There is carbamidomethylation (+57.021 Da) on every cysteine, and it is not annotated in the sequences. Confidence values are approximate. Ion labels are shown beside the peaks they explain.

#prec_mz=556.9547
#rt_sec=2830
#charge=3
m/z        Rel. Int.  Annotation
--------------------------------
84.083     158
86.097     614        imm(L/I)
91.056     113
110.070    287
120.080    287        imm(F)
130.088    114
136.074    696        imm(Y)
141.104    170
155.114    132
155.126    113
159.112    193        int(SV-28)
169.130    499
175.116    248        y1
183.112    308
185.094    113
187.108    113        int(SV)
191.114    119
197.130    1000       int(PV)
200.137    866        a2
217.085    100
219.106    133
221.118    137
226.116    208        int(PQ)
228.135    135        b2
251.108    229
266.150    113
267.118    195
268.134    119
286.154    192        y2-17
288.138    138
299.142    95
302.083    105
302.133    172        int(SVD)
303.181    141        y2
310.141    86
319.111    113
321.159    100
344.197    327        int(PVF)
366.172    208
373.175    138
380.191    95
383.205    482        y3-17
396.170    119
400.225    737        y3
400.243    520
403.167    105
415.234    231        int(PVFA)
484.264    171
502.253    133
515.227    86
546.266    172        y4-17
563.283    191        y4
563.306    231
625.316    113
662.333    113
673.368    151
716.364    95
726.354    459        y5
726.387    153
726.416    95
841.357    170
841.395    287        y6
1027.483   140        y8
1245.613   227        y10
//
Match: NIPVFASVDYYPQR
Confidence: almost certain
Other candidates: none
Mods: none
Explained intensity: 56%
Observed mass: 1667.842 Da

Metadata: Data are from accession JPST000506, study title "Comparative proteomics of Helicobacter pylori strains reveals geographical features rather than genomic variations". Sample conditions: organism: Helicobacter pylori. The digesting enzyme was trypsin.